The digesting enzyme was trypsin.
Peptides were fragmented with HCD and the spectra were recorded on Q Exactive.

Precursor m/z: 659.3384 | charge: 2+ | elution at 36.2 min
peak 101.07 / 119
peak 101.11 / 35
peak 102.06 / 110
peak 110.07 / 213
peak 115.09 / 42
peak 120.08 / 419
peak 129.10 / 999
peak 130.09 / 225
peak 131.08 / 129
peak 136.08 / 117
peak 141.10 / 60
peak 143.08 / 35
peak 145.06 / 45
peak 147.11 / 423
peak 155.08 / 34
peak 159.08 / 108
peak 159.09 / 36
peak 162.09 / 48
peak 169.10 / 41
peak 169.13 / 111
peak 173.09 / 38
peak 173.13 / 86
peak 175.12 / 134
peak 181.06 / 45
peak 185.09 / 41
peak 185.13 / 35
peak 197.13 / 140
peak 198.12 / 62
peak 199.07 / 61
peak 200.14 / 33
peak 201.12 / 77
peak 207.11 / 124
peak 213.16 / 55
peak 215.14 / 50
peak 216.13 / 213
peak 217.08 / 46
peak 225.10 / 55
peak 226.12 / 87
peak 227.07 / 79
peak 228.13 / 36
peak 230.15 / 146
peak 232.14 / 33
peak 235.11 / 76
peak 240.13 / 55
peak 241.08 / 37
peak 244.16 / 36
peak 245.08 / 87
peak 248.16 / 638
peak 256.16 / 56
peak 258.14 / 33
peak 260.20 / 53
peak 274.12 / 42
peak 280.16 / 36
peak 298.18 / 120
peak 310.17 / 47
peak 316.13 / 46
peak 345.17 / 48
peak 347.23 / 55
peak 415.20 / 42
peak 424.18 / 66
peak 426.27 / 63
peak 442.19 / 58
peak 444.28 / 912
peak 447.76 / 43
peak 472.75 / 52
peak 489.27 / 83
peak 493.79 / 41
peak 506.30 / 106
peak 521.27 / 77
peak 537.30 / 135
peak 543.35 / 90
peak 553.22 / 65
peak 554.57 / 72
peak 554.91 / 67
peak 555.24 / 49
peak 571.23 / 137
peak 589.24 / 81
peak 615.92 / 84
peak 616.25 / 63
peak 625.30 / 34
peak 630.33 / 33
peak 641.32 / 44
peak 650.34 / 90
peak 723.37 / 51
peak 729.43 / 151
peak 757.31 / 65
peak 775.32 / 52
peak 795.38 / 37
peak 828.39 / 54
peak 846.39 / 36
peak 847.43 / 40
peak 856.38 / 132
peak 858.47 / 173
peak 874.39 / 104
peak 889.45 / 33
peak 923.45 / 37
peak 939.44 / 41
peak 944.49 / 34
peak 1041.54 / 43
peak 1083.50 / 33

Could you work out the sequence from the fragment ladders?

Given a precursor m/z of 659.3384 and a charge of 2+, the neutral mass equals 1316.662 Da.

The y series is read from the C-terminus and starts from water plus a proton (19.018):
y1 147.11: +128.09 = K
y2 248.16: +101.05 = T
y3 347.23: +99.07 = V
y4 444.28: +97.05 = P
y5 543.35: +99.07 = V
y6 729.43: +186.08 = W
y7 858.47: +129.04 = E
Subtract the last y ion from the whole peptide (MH+): 459.20 = residues not identified by this step

From a start of one proton (1.007), the b ions read from the N-terminal end:
b2 245.08: +244.07 = possibly D + E, or M(+15.99) + P (order not shown)
b? 589.24: +344.16 = residues not identified by this step
b? 775.32: +186.08 = W
b? 874.39: +99.07 = V

The complement of y 858.47 lies 215.13 from b 245.08: possibly K + S (order not shown)

These steps get as far as <244.07><215.13>EWVPVTK, leaving the gaps open.

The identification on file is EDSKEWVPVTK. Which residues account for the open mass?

Gap 244.07 -> ED (244.070)
Gap 215.13 -> SK (215.127)
The whole peptide comes to 1316.661 Da, against 1316.662 measured.

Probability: 99%
Matched peaks: 101.11 (Imm-K); 102.06 (a(1)); 129.10 (y(1)-H2O); 130.09 (y(1)-NH3); 147.11 (y(1)); 159.09 (Imm-W); 169.13 (int VP-CO); 173.13 (int VT-CO); 197.13 (int VP); 198.12 (int SK-H2O); 201.12 (int VT); 216.13 (int SK); 217.08 (a(2)); 227.07 (b(2)-H2O); 230.15 (y(2)-H2O); 245.08 (b(2)); 248.16 (y(2)); 280.16 (int PVT-H2O); 298.18 (int PVT); 316.13 (int EW); 345.17 (int SKE); 347.23 (y(3)); 415.20 (int EWV); 426.27 (y(4)-H2O); 442.19 (b(4)-H2O); 444.28 (y(4)); 493.79 (y(8)++); 537.30 (y(9)++); 543.35 (y(5)); 571.23 (b(5)-H2O); 589.24 (b(5)); 650.34 (precursor-H2O++); 729.43 (y(6)); 757.31 (b(6)-H2O); 775.32 (b(6)); 856.38 (b(7)-H2O); 858.47 (y(7)); 874.39 (b(7))